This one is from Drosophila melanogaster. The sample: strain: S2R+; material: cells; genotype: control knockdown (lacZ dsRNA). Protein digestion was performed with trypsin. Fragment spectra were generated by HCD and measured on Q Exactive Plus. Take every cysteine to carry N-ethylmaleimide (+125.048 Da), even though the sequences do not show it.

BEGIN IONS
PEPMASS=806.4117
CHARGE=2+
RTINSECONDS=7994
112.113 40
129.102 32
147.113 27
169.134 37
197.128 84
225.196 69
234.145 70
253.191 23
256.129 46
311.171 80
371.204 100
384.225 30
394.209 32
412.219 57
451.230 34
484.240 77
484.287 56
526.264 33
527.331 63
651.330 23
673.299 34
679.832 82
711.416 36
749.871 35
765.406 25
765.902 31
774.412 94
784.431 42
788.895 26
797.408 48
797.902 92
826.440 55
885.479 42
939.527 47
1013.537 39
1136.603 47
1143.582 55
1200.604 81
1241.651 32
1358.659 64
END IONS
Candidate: (+26.02)-IGNTGGM(+15.99)LDNILHSK
Posterior probability: 65%
Precursor neutral mass: 1610.809 Da
Labelled peaks: 112.11 a1, 129.10 y1-H2O, 147.11 y1, 169.13 a2, 197.13 b2, 234.15 y2, 311.17 b3, 371.20 y3, 384.23 a4, 394.21 b4-H2O, 412.22 b4, 451.23 b5-H2O, 484.29 y4, 526.26 b6, 651.33 y12^2+, 673.30 b7, 711.42 y6, 774.41 prec-CH4SO^2+, 797.41 prec-H2O^2+, 797.90 prec-NH3^2+, 826.44 y7, 939.53 y8, 1136.60 y11-CH4SO, 1143.58 y10, 1200.60 y11